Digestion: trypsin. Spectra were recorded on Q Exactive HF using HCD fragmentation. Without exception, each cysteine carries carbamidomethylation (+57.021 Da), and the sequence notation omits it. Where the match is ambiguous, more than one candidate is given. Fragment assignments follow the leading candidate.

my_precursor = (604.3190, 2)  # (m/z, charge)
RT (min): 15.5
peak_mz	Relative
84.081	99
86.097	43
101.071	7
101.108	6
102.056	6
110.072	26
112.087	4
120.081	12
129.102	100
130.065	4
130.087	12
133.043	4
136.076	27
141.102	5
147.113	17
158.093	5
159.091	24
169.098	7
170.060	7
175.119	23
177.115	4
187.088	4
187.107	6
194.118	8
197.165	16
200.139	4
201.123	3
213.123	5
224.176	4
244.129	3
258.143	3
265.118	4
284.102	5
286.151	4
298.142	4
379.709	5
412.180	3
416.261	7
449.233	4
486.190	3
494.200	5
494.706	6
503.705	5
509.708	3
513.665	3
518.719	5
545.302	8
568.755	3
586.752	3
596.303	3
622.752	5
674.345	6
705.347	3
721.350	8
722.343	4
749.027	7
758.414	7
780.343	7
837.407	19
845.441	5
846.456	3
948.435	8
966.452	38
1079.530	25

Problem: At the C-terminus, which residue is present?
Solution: Arginine, symbol R.

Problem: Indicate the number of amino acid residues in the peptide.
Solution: The peptide has 9 residues.

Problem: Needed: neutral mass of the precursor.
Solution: It is 1206.623 Da, since (m/z − 1.00728) × 2 gives that value.

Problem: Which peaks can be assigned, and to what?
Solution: 84.08 imm(K-NH3), 86.10 imm(L/I), 966.45 y7, 136.08 imm(Y), 1079.53 y8, 175.12 y1, 837.41 y6, 948.44 y7-H2O, 545.30 y4, 101.07 imm(Q), 416.26 y3, 101.11 a1, 102.06 imm(E), 674.35 y5, 158.09 y1-NH3, 224.18 b2-H2O, 286.15 y2-NH3, 112.09 imm(R-NH3)

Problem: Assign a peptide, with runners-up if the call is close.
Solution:
1) KIEYEELQR (very strong)

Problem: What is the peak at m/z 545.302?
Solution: At m/z 545.302: y4, corresponding to the last 4 residues (ELQR), charge 1+.

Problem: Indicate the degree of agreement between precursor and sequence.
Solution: Since the calculated m/z is 604.3195, the error works out to -0.8 ppm.